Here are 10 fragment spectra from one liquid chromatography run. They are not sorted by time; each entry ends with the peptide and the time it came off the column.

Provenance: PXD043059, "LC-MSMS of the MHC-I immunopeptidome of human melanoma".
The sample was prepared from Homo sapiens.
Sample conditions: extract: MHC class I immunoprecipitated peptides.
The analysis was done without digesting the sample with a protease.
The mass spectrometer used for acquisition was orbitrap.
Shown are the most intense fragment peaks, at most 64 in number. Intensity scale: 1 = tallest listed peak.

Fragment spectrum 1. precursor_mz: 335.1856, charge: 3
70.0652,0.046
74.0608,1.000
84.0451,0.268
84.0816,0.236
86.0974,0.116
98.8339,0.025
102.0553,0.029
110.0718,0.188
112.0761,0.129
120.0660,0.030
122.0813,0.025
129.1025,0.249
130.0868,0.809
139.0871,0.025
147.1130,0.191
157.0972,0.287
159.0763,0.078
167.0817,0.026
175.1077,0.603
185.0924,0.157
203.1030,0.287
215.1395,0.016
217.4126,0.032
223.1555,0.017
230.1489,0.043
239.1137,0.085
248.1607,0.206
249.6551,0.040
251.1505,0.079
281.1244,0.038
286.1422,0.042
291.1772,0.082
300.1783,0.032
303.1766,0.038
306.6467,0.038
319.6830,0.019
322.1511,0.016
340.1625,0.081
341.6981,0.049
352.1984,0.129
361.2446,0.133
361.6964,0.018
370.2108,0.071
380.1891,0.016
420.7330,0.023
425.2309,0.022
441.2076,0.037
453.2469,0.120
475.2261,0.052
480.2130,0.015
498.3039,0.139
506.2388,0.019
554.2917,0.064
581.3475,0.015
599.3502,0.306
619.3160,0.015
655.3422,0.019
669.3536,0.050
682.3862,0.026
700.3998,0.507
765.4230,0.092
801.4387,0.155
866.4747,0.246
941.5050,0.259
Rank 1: TTTTTHITK
Assignment confidence: secure, 99%
Annotated peaks: 147.1130 -> y1, 74.0608 -> y1++, 248.1607 -> y2, 361.2446 -> y3, 498.3039 -> y4, 249.6551 -> y4++, 599.3502 -> y5, 300.1783 -> y5++, 700.3998 -> y6, 801.4387 -> y7, 203.1030 -> b2, 129.1025 -> y1-H2O, 130.0868 -> y1-NH3, 230.1489 -> y2-H2O, 581.3475 -> y5-H2O, 291.1772 -> y5-H2O++, 682.3862 -> y6-H2O, 341.6981 -> y6-H2O++, 185.0924 -> b2-H2O, 286.1422 -> b3-H2O, 175.1077 -> a2, 215.1395 -> int. IT, 223.1555 -> int. HI-CO, 239.1137 -> int. TH, 251.1505 -> int. HI, 322.1511 -> int. TTH-H2O, 340.1625 -> int. TTH, 352.1984 -> int. THI, 441.2076 -> int. TTTH, 453.2469 -> int. TTHI, 84.0816 -> immonium K-NH3, 86.0974 -> immonium L/I, 110.0718 -> immonium H
Retention time: 16.2 min

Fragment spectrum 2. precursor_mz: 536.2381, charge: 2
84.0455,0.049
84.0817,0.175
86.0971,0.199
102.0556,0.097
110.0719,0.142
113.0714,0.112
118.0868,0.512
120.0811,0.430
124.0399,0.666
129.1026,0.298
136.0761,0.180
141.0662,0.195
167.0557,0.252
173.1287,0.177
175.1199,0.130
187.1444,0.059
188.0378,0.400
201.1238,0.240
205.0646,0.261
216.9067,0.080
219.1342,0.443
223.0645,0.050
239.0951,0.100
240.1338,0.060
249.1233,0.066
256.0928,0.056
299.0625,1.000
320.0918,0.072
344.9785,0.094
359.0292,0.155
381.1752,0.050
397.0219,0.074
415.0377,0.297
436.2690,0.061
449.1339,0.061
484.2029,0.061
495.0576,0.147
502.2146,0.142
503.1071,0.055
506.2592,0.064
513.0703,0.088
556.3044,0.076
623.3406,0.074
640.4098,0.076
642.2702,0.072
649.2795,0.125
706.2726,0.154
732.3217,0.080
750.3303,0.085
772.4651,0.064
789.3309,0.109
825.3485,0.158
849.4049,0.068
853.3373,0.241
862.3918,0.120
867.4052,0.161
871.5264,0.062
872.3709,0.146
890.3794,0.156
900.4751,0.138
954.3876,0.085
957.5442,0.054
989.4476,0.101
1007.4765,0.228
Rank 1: GM(ox)DEKEFTV
Assignment confidence: secure, 99%
Annotated peaks: 118.0868 -> y1, 219.1342 -> y2, 623.3406 -> y5, 867.4052 -> y7, 205.0646 -> b2, 320.0918 -> b3, 449.1339 -> b4, 706.2726 -> b6, 853.3373 -> b7, 954.3876 -> b8, 201.1238 -> y2-H2O, 849.4049 -> y7-H2O, 141.0662 -> b2-CH4SO, 256.0928 -> b3-CH4SO, 642.2702 -> b6-CH4SO, 825.3485 -> a7, 502.2146 -> int. DEKE, 506.2592 -> int. KEFT, 84.0455 -> immonium E-H2O, 84.0817 -> immonium K-NH3, 102.0556 -> immonium E, 120.0811 -> immonium F
Retention time: 47.7 min

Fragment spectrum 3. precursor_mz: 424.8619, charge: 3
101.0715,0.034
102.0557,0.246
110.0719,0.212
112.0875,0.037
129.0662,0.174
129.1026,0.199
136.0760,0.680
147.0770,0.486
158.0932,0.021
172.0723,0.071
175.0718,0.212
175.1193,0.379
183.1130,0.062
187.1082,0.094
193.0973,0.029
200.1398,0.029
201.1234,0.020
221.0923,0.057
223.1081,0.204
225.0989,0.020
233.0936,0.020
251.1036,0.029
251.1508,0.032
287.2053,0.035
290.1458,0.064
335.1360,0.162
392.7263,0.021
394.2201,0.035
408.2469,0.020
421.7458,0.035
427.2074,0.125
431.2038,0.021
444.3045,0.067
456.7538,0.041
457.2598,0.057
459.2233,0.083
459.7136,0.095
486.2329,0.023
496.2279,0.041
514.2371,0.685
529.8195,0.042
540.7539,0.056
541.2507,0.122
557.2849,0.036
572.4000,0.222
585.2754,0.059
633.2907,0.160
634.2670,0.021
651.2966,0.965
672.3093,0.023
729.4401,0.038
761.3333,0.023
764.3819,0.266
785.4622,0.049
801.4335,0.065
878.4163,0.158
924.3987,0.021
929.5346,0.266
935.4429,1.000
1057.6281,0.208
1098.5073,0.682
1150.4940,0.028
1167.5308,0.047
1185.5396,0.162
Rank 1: SSYGNLHSHDR
Assignment confidence: secure, 99%
Annotated peaks: 175.1193 -> y1, 290.1458 -> y2, 427.2074 -> y3, 514.2371 -> y4, 651.2966 -> y5, 764.3819 -> y6, 878.4163 -> y7, 935.4429 -> y8, 1098.5073 -> y9, 1185.5396 -> y10, 175.0718 -> b2, 158.0932 -> y1-NH3, 496.2279 -> y4-H2O, 633.2907 -> y5-H2O, 634.2670 -> y5-NH3, 431.2038 -> y7-NH3++, 459.2233 -> y8-H2O++, 459.7136 -> y8-NH3++, 540.7539 -> y9-H2O++, 1167.5308 -> y10-H2O, 147.0770 -> a2, 172.0723 -> int. GN, 193.0973 -> int. YG-CO, 221.0923 -> int. YG, 223.1081 -> int. SY-CO, 225.0989 -> int. HS, 233.0936 -> int. SY-H2O, 251.1036 -> int. SY, 251.1508 -> int. LH, 335.1360 -> int. YGN, 110.0719 -> immonium H, 112.0875 -> immonium R-NH3, 136.0760 -> immonium Y
Retention time: 17.0 min

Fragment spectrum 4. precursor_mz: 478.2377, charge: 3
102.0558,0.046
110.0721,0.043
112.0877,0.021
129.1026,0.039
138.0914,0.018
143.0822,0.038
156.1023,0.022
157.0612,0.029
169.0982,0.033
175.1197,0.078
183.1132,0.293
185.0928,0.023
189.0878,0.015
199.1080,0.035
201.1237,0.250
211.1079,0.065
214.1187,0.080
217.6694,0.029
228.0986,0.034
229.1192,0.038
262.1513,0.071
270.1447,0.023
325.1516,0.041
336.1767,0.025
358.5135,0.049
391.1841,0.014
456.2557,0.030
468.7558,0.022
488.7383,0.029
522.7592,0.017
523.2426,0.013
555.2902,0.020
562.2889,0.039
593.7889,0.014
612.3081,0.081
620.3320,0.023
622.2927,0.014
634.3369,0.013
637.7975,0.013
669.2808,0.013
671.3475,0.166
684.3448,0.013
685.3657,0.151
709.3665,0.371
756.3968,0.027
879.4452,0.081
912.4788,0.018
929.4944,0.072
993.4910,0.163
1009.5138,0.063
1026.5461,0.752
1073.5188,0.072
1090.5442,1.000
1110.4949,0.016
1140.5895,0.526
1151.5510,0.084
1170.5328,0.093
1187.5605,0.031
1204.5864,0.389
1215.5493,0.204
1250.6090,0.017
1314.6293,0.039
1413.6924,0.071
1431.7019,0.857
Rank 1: EVNPNTRVM(ox)NSR
Assignment confidence: secure, 99%
Annotated peaks: 175.1197 -> y1, 262.1513 -> y2, 622.2927 -> y5, 879.4452 -> y7, 993.4910 -> y8, 1090.5442 -> y9, 1204.5864 -> y10, 229.1192 -> b2, 929.4944 -> y8-CH4SO, 488.7383 -> y8-NH3++, 1026.5461 -> y9-CH4SO, 1073.5188 -> y9-NH3, 1140.5895 -> y10-CH4SO, 1187.5605 -> y10-NH3, 593.7889 -> y10-H2O++, 211.1079 -> b2-H2O, 325.1516 -> b3-H2O, 102.0558 -> a1, 201.1237 -> a2, 112.0877 -> immonium R-NH3
Retention time: 21.9 min

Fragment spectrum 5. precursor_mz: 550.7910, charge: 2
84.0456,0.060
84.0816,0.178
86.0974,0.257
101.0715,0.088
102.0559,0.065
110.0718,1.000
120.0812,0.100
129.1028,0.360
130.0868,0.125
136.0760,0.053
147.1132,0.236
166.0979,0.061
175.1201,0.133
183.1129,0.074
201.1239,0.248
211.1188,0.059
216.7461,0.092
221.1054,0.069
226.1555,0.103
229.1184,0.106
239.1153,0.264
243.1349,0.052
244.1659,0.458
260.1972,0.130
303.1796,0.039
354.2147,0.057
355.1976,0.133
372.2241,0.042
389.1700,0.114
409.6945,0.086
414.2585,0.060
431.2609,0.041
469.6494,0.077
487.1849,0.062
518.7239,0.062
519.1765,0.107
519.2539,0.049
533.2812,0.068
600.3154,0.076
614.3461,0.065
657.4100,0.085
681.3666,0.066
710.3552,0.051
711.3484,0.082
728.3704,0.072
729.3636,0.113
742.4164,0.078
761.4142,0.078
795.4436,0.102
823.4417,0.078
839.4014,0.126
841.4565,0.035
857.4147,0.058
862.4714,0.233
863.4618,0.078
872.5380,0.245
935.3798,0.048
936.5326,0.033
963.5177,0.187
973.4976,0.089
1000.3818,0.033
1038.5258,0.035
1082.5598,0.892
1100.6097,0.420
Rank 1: HTTFLEQPK
Assignment confidence: secure, 99%
Annotated peaks: 147.1132 -> y1, 244.1659 -> y2, 372.2241 -> y3, 614.3461 -> y5, 761.4142 -> y6, 862.4714 -> y7, 963.5177 -> y8, 239.1153 -> b2, 600.3154 -> b5, 729.3636 -> b6, 857.4147 -> b7, 129.1028 -> y1-H2O, 130.0868 -> y1-NH3, 226.1555 -> y2-H2O, 354.2147 -> y3-H2O, 355.1976 -> y3-NH3, 221.1054 -> b2-H2O, 711.3484 -> b6-H2O, 839.4014 -> b7-H2O, 211.1188 -> a2, 243.1349 -> int. LE, 84.0456 -> immonium E-H2O, 84.0816 -> immonium K-NH3, 86.0974 -> immonium L/I, 101.0715 -> immonium Q, 102.0559 -> immonium E, 110.0718 -> immonium H, 120.0812 -> immonium F
Retention time: 38.0 min

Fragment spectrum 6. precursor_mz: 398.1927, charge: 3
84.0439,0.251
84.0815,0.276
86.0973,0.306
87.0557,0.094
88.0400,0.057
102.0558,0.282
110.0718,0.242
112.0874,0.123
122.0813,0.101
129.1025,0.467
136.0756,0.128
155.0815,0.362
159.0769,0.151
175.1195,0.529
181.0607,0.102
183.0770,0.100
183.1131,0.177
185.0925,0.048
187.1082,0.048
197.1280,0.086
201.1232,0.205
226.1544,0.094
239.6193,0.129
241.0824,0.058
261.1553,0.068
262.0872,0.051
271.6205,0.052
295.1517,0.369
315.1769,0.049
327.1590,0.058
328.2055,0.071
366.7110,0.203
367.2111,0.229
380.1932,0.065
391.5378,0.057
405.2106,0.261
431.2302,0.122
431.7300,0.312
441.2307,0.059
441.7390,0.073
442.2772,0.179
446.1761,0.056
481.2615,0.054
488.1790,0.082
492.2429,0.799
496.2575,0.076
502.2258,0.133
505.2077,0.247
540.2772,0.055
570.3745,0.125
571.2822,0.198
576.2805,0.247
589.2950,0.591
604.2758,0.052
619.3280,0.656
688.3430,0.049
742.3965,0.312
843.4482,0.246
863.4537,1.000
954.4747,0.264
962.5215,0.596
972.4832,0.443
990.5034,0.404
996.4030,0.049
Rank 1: NM(ox)KDVPSTER
Assignment confidence: secure, 99%
Annotated peaks: 175.1195 -> y1, 405.2106 -> y3, 492.2429 -> y4, 589.2950 -> y5, 295.1517 -> y5++, 262.0872 -> b2, 505.2077 -> b4, 604.2758 -> b5, 571.2822 -> y5-H2O, 488.1790 -> b4-NH3, 540.2772 -> b5-CH4SO, 87.0557 -> a1, 576.2805 -> a5, 84.0439 -> immonium E-H2O, 84.0815 -> immonium K-NH3, 88.0400 -> immonium D, 102.0558 -> immonium E, 112.0874 -> immonium R-NH3
Retention time: 17.6 min

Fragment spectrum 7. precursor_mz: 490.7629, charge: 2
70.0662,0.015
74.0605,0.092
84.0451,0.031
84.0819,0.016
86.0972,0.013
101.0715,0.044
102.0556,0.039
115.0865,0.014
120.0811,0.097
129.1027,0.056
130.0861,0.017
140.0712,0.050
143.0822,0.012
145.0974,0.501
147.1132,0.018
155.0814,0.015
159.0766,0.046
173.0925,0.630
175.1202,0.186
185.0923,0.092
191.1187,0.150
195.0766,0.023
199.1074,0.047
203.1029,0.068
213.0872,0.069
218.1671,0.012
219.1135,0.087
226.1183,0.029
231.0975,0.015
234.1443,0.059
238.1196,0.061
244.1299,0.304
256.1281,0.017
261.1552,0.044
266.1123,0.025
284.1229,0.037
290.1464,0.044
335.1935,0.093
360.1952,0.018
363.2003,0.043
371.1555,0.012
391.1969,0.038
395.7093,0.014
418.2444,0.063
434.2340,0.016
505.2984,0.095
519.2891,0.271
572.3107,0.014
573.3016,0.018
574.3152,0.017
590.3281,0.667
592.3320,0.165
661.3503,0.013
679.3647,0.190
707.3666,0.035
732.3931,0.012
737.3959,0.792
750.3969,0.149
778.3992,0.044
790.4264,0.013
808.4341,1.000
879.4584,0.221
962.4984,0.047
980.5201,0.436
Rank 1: TAAFATKDR
Assignment confidence: secure, 99%
Annotated peaks: 175.1202 -> y1, 290.1464 -> y2, 418.2444 -> y3, 519.2891 -> y4, 590.3281 -> y5, 737.3959 -> y6, 808.4341 -> y7, 173.0925 -> b2, 244.1299 -> b3, 391.1969 -> b4, 572.3107 -> y5-H2O, 573.3016 -> y5-NH3, 360.1952 -> y6-H2O++, 790.4264 -> y7-H2O, 155.0814 -> b2-H2O, 226.1183 -> b3-H2O, 74.0605 -> a1, 145.0974 -> a2, 980.5201 -> prec, 115.0865 -> int. AA-CO, 143.0822 -> int. AA, 191.1187 -> int. AF-CO, 219.1135 -> int. AF, 84.0819 -> immonium K-NH3, 120.0811 -> immonium F
Likely also present: ETASSGLTSK, charge 2, m/z 490.75; its peaks: 147.1132 -> y1, 231.0975 -> b2, 234.1443 -> y2, 335.1935 -> y3, 505.2984 -> y5, 592.3320 -> y6, 679.3647 -> y7, 750.3969 -> y8
Retention time: 21.4 min

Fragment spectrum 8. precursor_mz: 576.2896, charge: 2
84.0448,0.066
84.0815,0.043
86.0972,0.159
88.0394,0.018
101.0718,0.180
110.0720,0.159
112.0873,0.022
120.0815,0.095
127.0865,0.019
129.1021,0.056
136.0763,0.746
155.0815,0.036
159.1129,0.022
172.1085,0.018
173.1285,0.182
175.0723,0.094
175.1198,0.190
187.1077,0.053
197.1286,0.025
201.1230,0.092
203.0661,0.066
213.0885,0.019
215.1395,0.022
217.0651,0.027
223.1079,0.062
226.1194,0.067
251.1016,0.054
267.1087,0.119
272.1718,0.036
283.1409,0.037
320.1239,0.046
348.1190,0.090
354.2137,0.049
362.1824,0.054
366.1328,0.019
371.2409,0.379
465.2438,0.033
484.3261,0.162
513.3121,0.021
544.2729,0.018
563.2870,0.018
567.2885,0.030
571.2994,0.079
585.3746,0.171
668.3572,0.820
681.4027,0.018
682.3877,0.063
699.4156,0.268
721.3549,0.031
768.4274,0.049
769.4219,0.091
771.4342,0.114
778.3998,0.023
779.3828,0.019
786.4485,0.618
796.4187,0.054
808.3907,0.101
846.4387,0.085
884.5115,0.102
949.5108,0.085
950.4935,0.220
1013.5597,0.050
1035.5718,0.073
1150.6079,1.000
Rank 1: DSYSNTLPVR
Assignment confidence: secure, 99%
Annotated peaks: 175.1198 -> y1, 371.2409 -> y3, 484.3261 -> y4, 585.3746 -> y5, 699.4156 -> y6, 786.4485 -> y7, 949.5108 -> y8, 203.0661 -> b2, 366.1328 -> b3, 354.2137 -> y3-NH3, 681.4027 -> y6-H2O, 682.3877 -> y6-NH3, 769.4219 -> y7-NH3, 348.1190 -> b3-H2O, 88.0394 -> a1, 175.0723 -> a2, 567.2885 -> prec-H2O++, 197.1286 -> int. PV, 215.1395 -> int. TL, 223.1079 -> int. SY-CO, 251.1016 -> int. SY, 86.0972 -> immonium L/I, 112.0873 -> immonium R-NH3, 136.0763 -> immonium Y
Retention time: 50.0 min

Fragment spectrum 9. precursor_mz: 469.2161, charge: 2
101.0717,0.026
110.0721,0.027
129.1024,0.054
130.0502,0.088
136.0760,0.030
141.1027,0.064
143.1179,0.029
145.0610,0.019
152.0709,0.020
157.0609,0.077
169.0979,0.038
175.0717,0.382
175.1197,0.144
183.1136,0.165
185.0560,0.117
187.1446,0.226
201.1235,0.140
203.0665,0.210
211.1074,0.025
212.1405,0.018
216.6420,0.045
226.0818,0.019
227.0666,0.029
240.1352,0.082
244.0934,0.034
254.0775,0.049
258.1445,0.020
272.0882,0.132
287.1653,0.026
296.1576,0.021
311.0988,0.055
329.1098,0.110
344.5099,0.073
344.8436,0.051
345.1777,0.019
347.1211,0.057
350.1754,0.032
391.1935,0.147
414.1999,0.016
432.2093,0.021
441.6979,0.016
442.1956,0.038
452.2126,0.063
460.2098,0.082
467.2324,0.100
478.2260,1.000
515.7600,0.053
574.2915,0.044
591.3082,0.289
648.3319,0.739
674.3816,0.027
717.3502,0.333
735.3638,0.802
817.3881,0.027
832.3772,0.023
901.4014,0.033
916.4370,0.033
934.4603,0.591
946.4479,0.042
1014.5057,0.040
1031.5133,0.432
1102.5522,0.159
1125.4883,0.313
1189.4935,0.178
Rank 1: DSSGLSSER
Assignment confidence: secure, 99%
Annotated peaks: 175.1197 -> y1, 391.1935 -> y3, 478.2260 -> y4, 591.3082 -> y5, 296.1576 -> y5++, 648.3319 -> y6, 735.3638 -> y7, 203.0665 -> b2, 347.1211 -> b4, 460.2098 -> b5, 574.2915 -> y5-NH3, 717.3502 -> y7-H2O, 185.0560 -> b2-H2O, 272.0882 -> b3-H2O, 329.1098 -> b4-H2O, 442.1956 -> b5-H2O, 175.0717 -> a2, 432.2093 -> a5, 145.0610 -> int. SG, 183.1136 -> int. LS-H2O, 201.1235 -> int. LS, 240.1352 -> int. SGL-H2O, 258.1445 -> int. SGL, 345.1777 -> int. SSGL
Retention time: 20.5 min

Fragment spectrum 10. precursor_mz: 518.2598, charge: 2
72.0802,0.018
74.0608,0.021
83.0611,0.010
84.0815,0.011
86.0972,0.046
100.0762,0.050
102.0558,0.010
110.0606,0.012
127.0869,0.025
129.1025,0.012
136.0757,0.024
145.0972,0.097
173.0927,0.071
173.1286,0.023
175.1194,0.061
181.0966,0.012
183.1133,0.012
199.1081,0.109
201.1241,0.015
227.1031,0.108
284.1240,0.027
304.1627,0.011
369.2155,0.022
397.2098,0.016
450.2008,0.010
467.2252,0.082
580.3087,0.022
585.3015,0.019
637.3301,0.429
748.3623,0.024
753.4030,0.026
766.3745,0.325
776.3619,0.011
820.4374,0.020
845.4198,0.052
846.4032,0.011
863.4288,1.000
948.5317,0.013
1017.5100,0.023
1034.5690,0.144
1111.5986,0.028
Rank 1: ATPEGIYER
Assignment confidence: secure, 99%
Annotated peaks: 175.1194 -> y1, 304.1627 -> y2, 467.2252 -> y3, 580.3087 -> y4, 637.3301 -> y5, 766.3745 -> y6, 863.4288 -> y7, 173.0927 -> b2, 450.2008 -> y3-NH3, 748.3623 -> y6-H2O, 845.4198 -> y7-H2O, 846.4032 -> y7-NH3, 145.0972 -> a2, 181.0966 -> int. TP-H2O, 199.1081 -> int. TP, 227.1031 -> int. PE, 284.1240 -> int. PEG, 397.2098 -> int. PEGI, 74.0608 -> immonium T, 86.0972 -> immonium L/I, 102.0558 -> immonium E, 136.0757 -> immonium Y
Retention time: 38.8 min